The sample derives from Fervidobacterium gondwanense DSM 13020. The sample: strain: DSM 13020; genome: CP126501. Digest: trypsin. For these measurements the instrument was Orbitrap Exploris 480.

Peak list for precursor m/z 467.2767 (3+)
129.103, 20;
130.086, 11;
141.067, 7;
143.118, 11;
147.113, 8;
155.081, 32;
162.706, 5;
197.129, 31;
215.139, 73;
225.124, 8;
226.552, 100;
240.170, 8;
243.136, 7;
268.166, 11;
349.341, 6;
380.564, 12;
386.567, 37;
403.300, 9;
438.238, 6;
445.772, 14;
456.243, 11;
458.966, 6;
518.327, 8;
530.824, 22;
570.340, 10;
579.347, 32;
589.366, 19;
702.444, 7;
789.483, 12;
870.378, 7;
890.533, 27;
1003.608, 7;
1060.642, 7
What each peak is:
147.113	y1
403.300	y3
518.327	y4
589.366	y5
702.444	y6
789.483	y7
890.533	y8
445.772	y8^2
1003.608	y9
1060.642	y10
530.824	y10^2
579.347	y11^2
386.567	y11^3
243.136	b2
129.103	y1-H2O
130.086	y1-NH3
570.340	y11-H2O^2
225.124	b2-H2O
215.139	a2
155.081	int. PG
268.166	int. LPG
456.243	int. PGITS
Proposed sequence: ELPGITSIADKKK
Chance of being right: 99%
PTMs: none | Calculated monoisotopic mass: 1398.8082 Da | Error: +0.0 ppm | Bond coverage: 10 of 12 | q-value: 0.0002 | Protein match: Phosphoglycerate kinase (pgk, A0A1M7T5Y9) | Taxon: Fervidobacterium gondwanense | Measured neutral mass: 1398.808 Da | Stretches of unproven order: E1-L2